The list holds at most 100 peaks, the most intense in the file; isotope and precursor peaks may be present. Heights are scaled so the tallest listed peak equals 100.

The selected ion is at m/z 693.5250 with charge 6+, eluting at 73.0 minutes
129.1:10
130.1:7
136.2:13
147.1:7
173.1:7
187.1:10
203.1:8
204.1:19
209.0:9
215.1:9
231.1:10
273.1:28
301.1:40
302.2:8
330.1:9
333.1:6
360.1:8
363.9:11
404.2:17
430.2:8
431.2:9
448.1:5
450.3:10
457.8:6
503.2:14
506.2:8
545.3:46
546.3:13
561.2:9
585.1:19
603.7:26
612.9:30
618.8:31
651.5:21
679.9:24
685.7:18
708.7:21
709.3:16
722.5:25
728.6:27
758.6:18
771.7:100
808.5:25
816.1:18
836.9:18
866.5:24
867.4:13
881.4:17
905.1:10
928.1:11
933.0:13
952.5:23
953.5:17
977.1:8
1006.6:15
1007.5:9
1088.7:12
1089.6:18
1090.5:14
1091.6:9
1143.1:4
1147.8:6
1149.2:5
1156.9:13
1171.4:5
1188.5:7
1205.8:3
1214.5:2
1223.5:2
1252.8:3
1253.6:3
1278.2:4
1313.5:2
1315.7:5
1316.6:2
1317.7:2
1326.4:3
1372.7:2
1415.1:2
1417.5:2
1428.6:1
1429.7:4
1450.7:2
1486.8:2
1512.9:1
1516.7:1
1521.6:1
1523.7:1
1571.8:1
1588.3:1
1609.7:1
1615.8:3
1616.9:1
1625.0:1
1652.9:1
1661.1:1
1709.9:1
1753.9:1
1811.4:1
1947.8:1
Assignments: 147.1 = y(1) | 204.1 = y(2) | 333.1 = y(3) | 404.2 = y(4) | 203.1 = y(4)²⁺ | 503.2 = y(5) | 881.4 = y(8) | 952.5 = y(9) | 1089.6 = y(10) | 545.3 = y(10)²⁺ | 1188.5 = y(11) | 651.5 = y(12)²⁺ | 709.3 = y(13)²⁺ | 758.6 = y(14)²⁺ | 816.1 = y(15)²⁺ | 866.5 = y(16)²⁺ | 301.1 = b(2) | 448.1 = b(3) | 561.2 = b(4) | 1486.8 = b(12) | 1615.8 = b(13) | 808.5 = b(13)²⁺ | 618.8 = b(15)³⁺ | 977.1 = b(16)²⁺ | 728.6 = b(18)³⁺ | 771.7 = b(19)³⁺ | 129.1 = y(1)-H2O | 187.1 = y(2)-NH3 | 1143.1 = y(21)-H2O²⁺ | 430.2 = b(3)-H2O | 273.1 = a(2) | 136.2 = immonium Y | 953.5 = y(9) 13C | 1090.5 = y(10) 13C | 1616.9 = b(13) 13C
First choice: HYFIEVNSRLQVEHTVTEEITDVDLVHAQIHVAEGK
Certainty: secure, 99%
Mods: none
Chemical formula: C184H287N51O59
Calculated monoisotopic mass: 4155.1025 Da
Share of listed intensity explained: 57%
Bonds covered: 23 of 35
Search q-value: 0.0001
Precursor neutral mass: 4155.106 Da
Residues the ladder does not order: H1-Y2, E5-V12, H14-T15, T17-E18, Q29-H31

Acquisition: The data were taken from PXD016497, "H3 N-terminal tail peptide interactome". The specimen is from Xenopus laevis. Recorded for this sample: material: egg extract; extract: biotinylated H3.3 N-terminal tail peptide pull-down, streptavidin beads. The protease here was trypsin. Fragmentation: HCD; instrument: Orbitrap Fusion. The fragment scans are low resolution (about ±0.5 m/z).